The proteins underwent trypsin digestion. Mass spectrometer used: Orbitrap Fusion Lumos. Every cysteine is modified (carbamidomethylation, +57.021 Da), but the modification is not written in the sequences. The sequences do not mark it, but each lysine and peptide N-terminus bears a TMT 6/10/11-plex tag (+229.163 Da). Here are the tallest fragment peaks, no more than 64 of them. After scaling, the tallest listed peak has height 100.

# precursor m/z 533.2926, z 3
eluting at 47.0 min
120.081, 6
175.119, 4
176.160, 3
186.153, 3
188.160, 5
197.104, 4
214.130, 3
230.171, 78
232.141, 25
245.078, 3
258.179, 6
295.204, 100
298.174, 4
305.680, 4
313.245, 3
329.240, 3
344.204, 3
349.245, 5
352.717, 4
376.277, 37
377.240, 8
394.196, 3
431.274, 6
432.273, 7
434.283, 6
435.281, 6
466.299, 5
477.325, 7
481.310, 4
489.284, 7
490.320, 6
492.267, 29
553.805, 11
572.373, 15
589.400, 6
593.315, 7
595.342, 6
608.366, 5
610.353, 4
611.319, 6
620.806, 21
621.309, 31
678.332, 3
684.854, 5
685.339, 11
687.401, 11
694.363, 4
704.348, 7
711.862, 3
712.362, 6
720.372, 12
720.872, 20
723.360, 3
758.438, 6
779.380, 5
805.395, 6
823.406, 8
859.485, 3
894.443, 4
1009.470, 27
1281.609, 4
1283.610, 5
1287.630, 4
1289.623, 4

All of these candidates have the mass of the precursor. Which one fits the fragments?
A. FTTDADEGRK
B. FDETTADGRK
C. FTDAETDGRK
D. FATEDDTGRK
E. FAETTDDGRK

B fits best.

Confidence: 99%
Peak assignments:
y1 376.277
y3 589.400
y3++ 295.204
y4++ 352.717
y7++ 489.284
y8++ 553.805
y9++ 611.319
b1 377.240
b2 492.267
b3 621.309
b5 823.406
b6 894.443
b7 1009.470
y2-NH3++ 258.179
y3-NH3 572.373
y4-NH3 687.401
y4-NH3++ 344.204
y5-NH3 758.438
y6-NH3 859.485
b4-H2O 704.348
b5-H2O 805.395
a1 349.245
a3 593.315
int GR 214.130
int DE 245.078
imm(F) 120.081
tag ion 230.171